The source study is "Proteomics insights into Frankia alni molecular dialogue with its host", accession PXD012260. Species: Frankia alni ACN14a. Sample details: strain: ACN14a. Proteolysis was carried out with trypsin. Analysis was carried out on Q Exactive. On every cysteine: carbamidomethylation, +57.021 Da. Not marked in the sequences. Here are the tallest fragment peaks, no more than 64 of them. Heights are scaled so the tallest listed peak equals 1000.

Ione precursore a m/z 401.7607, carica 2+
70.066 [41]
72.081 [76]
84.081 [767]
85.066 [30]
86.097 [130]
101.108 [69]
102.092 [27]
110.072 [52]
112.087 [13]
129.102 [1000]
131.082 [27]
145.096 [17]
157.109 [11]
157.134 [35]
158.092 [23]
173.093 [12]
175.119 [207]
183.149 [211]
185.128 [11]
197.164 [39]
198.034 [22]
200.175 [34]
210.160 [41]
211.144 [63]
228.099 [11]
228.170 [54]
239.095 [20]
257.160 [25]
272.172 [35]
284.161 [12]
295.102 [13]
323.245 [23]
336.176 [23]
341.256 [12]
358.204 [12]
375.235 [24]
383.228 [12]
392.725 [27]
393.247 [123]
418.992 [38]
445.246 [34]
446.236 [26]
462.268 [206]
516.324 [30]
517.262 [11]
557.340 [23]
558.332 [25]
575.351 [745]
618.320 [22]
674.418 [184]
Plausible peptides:
1) KVLSTVR | 99%
Modifications: none
Molecular formula: C35H67N11O10
Calculated monoisotopic mass: 801.5072 Da
Precursor mass error: -0.5 ppm
Bonds covered: 5 of 6
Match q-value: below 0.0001
Protein's organism: Frankia alni
Neutral mass: 801.507 Da
Order taken from the database: T5-V6
Matched peaks:
immonium V	72.081
immonium K-NH3	84.081
immonium L/I	86.097
a_1+	101.108
immonium R-NH3	112.087
y_1-H2O+	157.109
y_1-NH3+	158.092
y_1+	175.119
a_2+	200.175
b_2-H2O+	210.160
b_2-NH3+	211.144
b_2+	228.170
y_2-NH3+	257.160
b_3-H2O+	323.245
b_3+	341.256
y_3+	375.235
precursor-NH3++	393.247
y_4-NH3+	445.246
y_4+	462.268
y_5-H2O+	557.340
y_5+	575.351
y_6+	674.418